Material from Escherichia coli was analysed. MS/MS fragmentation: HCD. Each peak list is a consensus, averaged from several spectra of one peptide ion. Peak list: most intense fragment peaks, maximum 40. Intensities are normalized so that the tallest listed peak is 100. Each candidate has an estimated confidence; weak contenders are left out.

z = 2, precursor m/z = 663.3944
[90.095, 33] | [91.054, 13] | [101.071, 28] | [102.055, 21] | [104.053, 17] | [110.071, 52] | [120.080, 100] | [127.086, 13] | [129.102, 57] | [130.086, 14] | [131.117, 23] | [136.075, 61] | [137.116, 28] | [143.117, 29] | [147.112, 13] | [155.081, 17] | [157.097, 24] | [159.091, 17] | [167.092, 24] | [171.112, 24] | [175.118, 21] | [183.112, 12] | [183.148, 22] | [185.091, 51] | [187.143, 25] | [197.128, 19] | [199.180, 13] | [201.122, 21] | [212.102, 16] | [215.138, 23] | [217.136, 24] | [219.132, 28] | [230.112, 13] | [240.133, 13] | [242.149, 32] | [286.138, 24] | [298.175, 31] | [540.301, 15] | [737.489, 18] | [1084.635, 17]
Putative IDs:
1. LQAFEGVVIAIR[Label:13C(6)15N(4)], probability 0.60
Fragment annotation:
120.080	imm(F)
242.149	b_2
101.071	imm(Q)
102.055	imm(E)
737.489	y_7
1084.635	y_10